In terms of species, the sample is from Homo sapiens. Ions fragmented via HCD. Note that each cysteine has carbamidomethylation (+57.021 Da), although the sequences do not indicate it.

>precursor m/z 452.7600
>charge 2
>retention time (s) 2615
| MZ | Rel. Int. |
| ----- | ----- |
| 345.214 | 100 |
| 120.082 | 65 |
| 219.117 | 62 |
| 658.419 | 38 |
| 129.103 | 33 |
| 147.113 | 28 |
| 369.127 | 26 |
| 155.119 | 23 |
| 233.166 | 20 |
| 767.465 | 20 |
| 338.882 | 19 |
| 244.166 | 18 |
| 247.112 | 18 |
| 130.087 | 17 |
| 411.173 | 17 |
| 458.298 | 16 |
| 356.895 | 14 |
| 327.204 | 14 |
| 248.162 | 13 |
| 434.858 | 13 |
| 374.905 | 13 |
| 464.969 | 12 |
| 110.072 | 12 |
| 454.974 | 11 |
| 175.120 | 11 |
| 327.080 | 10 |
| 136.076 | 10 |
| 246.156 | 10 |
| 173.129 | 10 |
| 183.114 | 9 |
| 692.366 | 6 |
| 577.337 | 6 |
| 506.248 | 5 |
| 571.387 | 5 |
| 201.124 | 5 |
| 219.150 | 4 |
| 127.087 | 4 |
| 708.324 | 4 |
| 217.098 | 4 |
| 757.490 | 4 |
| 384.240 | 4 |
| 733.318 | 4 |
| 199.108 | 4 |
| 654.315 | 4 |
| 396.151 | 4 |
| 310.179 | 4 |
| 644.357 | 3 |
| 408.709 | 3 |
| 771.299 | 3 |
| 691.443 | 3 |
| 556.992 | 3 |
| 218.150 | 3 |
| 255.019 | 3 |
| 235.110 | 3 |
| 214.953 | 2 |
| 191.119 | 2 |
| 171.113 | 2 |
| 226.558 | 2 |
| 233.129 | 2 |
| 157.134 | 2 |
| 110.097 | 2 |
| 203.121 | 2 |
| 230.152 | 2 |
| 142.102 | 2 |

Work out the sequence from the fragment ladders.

The precursor's neutral mass is 903.505 Da, given m/z 452.7600 and charge 2+.

The y ions, taken from the C-terminus, build up from water plus a proton (19.018):
y1 147.113: +128.095 = K
y2 248.162: +101.049 = T
y3 345.214: +97.052 = P
y4 458.298: +113.084 = L/I
y5 571.387: +113.089 = L/I
y6 658.419: +87.032 = S
y7 757.490: +99.071 = V
Gap between the last y ion and the whole peptide (MH+): 147.02 = M(+15.99)

Assigned peptide M(ox)VSLLPTK, theoretical mass 903.510 Da. The steps do not tell L from I, so the letters chosen there are not shown by the ladders.

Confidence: very likely, 90%
Annotation: 129.103 y1-H2O; 130.087 y1-NH3; 147.113 y1; 183.114 b2-CH4SO; 219.117 a2; 230.152 y2-H2O; 247.112 b2; 248.162 y2; 327.204 y3-H2O; 345.214 y3; 458.298 y4; 571.387 y5; 658.419 y6; 757.490 y7